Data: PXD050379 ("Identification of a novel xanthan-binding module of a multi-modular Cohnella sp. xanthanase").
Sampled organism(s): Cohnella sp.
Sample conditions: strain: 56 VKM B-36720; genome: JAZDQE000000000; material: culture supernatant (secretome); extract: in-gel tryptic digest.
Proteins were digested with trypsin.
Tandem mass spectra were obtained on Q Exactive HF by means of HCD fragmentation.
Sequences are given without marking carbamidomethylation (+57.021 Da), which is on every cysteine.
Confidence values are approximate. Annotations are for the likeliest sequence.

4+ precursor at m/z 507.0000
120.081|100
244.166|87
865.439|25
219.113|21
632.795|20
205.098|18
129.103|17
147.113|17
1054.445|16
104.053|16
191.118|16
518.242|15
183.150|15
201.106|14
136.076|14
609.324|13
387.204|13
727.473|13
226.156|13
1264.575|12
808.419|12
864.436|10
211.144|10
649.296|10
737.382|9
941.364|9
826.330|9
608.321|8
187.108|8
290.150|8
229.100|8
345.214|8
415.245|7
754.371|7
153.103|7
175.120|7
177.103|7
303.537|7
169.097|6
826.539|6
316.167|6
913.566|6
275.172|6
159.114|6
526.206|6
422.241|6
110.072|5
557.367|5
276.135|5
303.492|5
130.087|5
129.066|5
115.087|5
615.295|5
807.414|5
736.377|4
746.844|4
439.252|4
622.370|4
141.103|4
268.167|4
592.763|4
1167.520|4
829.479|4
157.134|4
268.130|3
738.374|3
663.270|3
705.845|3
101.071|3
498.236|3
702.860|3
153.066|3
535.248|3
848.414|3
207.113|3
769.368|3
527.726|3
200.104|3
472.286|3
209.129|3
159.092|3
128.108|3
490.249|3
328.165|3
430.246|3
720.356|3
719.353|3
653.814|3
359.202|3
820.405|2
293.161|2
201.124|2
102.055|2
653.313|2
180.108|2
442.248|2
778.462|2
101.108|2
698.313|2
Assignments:
- 101.11: immonium K
- 104.05: immonium M
- 110.07: immonium H
- 120.08: immonium F
- 129.10: y1-H2O
- 130.09: y1-NH3
- 136.08: immonium Y
- 141.10: int AP-CO
- 147.11: y1
- 169.10: int AP
- 183.15: int PI-CO
- 191.12: a2
- 201.11: b2-H2O
- 211.14: int PI
- 219.11: b2
- 226.16: y2-H2O
- 229.10: int PM
- 244.17: y2
- 290.15: b3
- 387.20: b4
- 439.25: int PIID
- 490.25: a5
- 518.24: b5
- 526.21: int CHLD
- 535.25: y8++
- 592.76: y9++
- 615.30: b6
- 649.30: y10++
- 705.85: y11++
- 754.37: y12++
- 769.37: y6
Possible sequences:
1. FAAPMPIIDYHCHLDPK (confidence 99%)
Precursor error: +3.0 ppm | Bond coverage: 11 of 16 | Measured neutral mass: 2023.971 Da | Termini: one end was not made by the enzyme | Order not shown by the fragments: F1-A2, Y10-H11, C12-D15